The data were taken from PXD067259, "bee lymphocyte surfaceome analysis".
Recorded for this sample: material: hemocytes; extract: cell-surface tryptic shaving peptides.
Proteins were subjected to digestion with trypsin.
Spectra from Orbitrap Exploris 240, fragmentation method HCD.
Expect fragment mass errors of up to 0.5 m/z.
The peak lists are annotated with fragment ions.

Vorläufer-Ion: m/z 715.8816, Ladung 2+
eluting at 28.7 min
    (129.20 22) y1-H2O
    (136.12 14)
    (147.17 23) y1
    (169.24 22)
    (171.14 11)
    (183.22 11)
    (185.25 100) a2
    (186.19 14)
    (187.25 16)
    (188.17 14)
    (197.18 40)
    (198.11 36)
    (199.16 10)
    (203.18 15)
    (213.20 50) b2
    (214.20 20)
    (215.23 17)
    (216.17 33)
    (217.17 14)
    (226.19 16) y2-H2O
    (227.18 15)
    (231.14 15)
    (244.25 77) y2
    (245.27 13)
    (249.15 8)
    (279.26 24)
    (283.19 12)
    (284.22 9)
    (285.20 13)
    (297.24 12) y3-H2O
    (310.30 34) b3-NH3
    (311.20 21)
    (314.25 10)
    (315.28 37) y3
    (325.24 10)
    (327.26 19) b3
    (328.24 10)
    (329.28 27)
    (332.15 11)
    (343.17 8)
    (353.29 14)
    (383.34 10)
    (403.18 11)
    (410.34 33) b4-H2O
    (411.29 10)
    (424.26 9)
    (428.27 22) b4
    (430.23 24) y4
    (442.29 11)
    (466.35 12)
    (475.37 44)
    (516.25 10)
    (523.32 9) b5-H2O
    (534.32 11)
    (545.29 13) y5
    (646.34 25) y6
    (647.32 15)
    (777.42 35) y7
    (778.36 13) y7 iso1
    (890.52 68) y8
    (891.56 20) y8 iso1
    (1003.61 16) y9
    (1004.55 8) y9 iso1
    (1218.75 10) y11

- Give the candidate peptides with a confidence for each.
  LVNTIIMTDDAPK
How sure: 0.99

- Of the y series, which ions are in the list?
  y1, y2, y3, y4, y5, y6, y7, y8, y9 and y11.